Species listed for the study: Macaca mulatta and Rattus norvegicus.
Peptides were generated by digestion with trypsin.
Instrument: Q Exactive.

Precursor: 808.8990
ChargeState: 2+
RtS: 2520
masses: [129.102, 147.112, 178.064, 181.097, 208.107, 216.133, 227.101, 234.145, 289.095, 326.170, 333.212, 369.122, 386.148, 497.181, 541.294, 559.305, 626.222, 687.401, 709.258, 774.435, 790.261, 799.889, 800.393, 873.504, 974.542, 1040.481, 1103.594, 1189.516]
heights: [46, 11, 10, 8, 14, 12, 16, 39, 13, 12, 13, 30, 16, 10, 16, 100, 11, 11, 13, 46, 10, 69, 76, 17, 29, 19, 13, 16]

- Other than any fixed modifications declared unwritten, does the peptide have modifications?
  Yes. Modification(s): carbamidomethylation on C3.

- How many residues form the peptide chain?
  Its length is 14 residues.

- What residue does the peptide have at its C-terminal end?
  Residue: lysine (K).

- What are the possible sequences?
  QPC[+57.0215]QETVSKPEVSK
Conf.: 99%

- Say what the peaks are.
  y1-H2O (129.10), y1 (147.11), b2-H2O (208.11), y2-H2O (216.13), int(PE) (227.10), y2 (234.15), int(C[+57.0215]Q) (289.10), int(PEV) (326.17), y3 (333.21), b3-NH3 (369.12), b3 (386.15), b4-NH3 (497.18), y5-H2O (541.29), y5 (559.31), b5-NH3 (626.22), y6 (687.40), y7 (774.44), parent-H2O 2+ (799.89), parent-NH3 2+ (800.39), y8 (873.50), y9 (974.54), b9-H2O (1040.48), y10 (1103.59)

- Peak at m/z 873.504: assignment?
  m/z 873.504 is due to y8, that is, the last 8 residues (VSKPEVSK), charge 1+.

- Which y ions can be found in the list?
  y1, y2, y3, y5, y6, y7, y8, y9 and y10.